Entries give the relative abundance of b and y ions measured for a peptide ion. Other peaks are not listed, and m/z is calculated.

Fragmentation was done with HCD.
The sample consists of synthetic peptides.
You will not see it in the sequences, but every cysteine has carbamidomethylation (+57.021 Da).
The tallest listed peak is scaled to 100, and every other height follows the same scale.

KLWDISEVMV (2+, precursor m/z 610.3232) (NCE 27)
971.520 100 "b8"
249.127 50 "y2"
872.451 45 "b7"
1102.560 30 "b9"
118.086 13 "y1"
656.377 10 "b5"

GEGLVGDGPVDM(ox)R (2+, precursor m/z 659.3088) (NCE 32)
862.372 100 "y8"
244.093 81 "b3"
690.324 60 "y6"
961.441 45 "y9"
322.154 38 "y2"
357.177 36 "b4"
187.071 25 "b2"
805.351 15 "y7"
633.302 14 "y5"
437.181 8 "y3"
456.245 7 "b5"
481.224 6 "y9^2"
175.119 5 "y1"
1131.546 3 "y11"
345.666 2 "y6^2"
536.250 1 "y4"
628.294 1 "b7"
1074.525 1 "y10"
431.690 1 "y8^2"
403.179 1 "y7^2"
513.267 1 "b6"
537.766 1 "y10^2"
782.368 1 "b9"
566.277 1 "y11^2"
685.315 1 "b8"

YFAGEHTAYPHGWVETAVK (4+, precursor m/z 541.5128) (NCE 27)
618.304 100 "y17^3"
667.327 52 "y18^3"
594.625 10 "y16^3"
889.478 9 "y8"
311.139 8 "b2"
147.113 7 "y1"
562.298 5 "y10^2"
532.604 5 "y14^3"
729.872 4 "y13^2"
646.377 3 "y6"
547.309 3 "y5"
679.349 2 "y12^2"
798.402 2 "y14^2"
246.181 2 "y2"
513.772 2 "y9^2"
382.176 1 "b3"

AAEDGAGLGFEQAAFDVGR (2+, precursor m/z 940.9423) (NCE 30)
1196.569 100 "y11"
1366.675 46 "y13"
331.209 29 "y3"
992.480 27 "y9"
735.378 25 "y7"
1139.548 23 "y10"
863.437 23 "y8"
1309.654 22 "y12"
446.236 20 "y4"
664.341 20 "y6"
232.140 20 "y2"
593.304 14 "y5"
1494.734 10 "y15"
143.081 9 "b2"
444.173 9 "b5"
175.119 9 "y1"
572.231 9 "b7"
1437.712 8 "y14"
685.315 7 "b8"
272.124 7 "b3"
889.405 5 "b10"
742.337 5 "b9"
1609.760 5 "y16"
515.210 4 "b6"
387.151 4 "b4"

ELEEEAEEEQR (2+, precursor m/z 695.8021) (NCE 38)
175.119 100 "y1"
303.178 42 "y2"
761.342 29 "y6"
690.305 22 "y5"
890.385 20 "y7"
561.263 18 "y4"
243.134 17 "b2"
432.220 12 "y3"

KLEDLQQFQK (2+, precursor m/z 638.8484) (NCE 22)
1148.595 100 "y9"
1035.510 93 "y8"
486.256 67 "b4"
791.441 65 "y6"
906.468 44 "y7"
1130.584 40 "b9"
147.113 38 "y1"
242.186 34 "b2"
1002.525 33 "b8"
855.457 30 "b7"
678.357 28 "y5"
275.171 28 "y2"
371.229 27 "b3"
422.240 27 "y3"
550.298 25 "y4"
599.340 23 "b5"
727.398 19 "b6"
574.801 17 "y9^2"
565.796 9 "b9^2"
501.766 5 "b8^2"